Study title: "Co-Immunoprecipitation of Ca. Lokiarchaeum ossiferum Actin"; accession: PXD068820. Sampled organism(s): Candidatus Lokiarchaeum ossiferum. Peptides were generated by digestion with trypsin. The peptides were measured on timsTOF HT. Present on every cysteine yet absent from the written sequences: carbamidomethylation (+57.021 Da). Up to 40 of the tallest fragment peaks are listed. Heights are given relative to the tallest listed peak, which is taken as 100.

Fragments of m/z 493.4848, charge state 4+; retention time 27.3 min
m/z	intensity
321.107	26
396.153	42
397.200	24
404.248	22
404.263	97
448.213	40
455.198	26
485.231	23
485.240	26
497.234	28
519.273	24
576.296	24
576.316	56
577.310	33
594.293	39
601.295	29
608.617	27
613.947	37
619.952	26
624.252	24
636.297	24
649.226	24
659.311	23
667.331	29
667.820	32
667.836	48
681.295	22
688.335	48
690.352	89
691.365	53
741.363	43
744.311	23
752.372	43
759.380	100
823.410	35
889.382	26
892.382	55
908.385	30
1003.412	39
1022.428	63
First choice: IEEEHPGLDNFNGDTRK
Estimated probability: 90%
Alternative assignments: none found
Molecular formula: C83H127N25O31; Cleavages seen: 5 of 16; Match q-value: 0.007; Species: Candidatus Lokiarchaeum; Measured neutral mass: 1969.910 Da; Order not fixed by the main ion series: E2-H5, P6-F11, G13-D14, T15-K17
Assigned peaks: y3 +TRK = 404.263; y5 +GD = 576.316; y6 +N = 690.352; y12++ = 667.331; y16+++ = 619.952; y12++ M+1 = 667.836